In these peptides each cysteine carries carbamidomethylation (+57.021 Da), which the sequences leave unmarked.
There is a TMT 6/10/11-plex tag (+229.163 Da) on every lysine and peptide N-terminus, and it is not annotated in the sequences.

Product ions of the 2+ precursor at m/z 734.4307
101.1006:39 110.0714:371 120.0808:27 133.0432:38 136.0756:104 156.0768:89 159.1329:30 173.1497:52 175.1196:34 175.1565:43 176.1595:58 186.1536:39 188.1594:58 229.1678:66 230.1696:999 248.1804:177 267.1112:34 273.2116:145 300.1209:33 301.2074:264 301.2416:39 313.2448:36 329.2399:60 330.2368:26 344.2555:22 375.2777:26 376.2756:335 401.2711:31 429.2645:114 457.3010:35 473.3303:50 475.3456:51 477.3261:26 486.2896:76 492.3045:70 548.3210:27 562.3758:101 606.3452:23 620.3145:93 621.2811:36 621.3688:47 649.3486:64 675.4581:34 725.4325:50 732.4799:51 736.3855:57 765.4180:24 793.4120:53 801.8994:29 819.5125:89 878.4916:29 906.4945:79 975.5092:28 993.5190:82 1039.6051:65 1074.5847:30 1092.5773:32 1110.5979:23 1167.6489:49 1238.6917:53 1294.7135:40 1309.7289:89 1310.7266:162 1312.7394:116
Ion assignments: 136.08 imm Y | 230.17 cleaved tag | 273.21 a1 | 301.21 b1 | 376.28 y1 | 401.27 a2 | 429.26 b2 | 475.35 y2 | 486.29 b3 | 562.38 y3 | 649.35 b4 | 675.46 y4 | 725.43 precursor-18^2+ | 732.48 y5 | 736.39 b5 | 793.41 b6 | 819.51 y6 | 878.49 a7 | 906.49 b7 | 975.51 b8-18 | 993.52 b8 | 1039.61 y8 | 1074.58 b9-18 | 1092.58 b9 | 1167.65 y9
Matches:
1. AQGYSGLSVK (99%)
Elemental formula: C60[13C]8H112N14[15N]2O19; Calculated monoisotopic mass: 1466.8499 Da; Mass error: -2.1 ppm; Intensity explained: 56%; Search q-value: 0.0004; Protein match: Thrombospondin-1 (THBS1, Q28178); Location: 1055-1064; Observed mass: 1466.847 Da

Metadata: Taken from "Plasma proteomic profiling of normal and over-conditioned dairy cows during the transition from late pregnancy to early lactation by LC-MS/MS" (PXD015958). Material from Bos taurus was analysed. Experimental condition: strain: Holstein; material: blood plasma. Digestion was done with trypsin. Mass spectrometer used: Q Exactive Plus.